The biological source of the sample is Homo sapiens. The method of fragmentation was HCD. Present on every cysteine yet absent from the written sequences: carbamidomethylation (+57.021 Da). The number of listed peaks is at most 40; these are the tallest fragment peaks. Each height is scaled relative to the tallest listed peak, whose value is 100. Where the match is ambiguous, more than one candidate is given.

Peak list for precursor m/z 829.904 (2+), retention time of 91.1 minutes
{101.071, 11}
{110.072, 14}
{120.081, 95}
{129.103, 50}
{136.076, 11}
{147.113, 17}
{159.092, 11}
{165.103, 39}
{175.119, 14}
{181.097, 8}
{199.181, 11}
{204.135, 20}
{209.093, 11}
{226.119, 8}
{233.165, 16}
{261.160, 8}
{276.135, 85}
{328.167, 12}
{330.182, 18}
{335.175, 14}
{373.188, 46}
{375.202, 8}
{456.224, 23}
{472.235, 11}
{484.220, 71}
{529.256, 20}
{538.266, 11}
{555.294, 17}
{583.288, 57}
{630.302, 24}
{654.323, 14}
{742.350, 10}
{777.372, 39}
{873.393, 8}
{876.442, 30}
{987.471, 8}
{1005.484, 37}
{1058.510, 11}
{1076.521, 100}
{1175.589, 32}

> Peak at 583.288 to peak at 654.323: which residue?
The spacing of 71.035 matches alanine (A), whose residue mass is 71.037.

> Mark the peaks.
y1+ (147.113), y2+ (204.135), y3+ (335.175), y4+ (472.235), y5+ (529.256), y6+ (630.302), y7+ (777.372), y8+ (876.442), y9+ (1005.484), y10+ (1076.521), y11+ (1175.589), b2+ (209.093), b4+ (484.220), b5+ (583.288), b6+ (654.323), y1-H2O+ (129.103), y9-H2O+ (987.471), y10-H2O+ (1058.510), a2+ (181.097), a3+ (328.167), a4+ (456.224), a5+ (555.294), int(FQ) (276.135), int(PFQ) (373.188), int(FQV) (375.202), Imm-Q (101.071), Imm-H (110.072), Imm-F (120.081)

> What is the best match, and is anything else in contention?
[Gln->pyro-Glu]-QPFQVAEVFTGHMGK
Posterior probability: 0.99

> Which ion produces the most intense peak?
The annotation at m/z 1076.521 is y10+, which stands for the last 10 residues (AEVFTGHMGK), charge 1+.

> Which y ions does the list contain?
y1, y2, y3, y4, y5, y6, y7, y8, y9, y10 and y11.

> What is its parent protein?
ATP synthase F(1) complex subunit beta, mitochondrial (ATP5F1B, P06576), residues 466 to 480.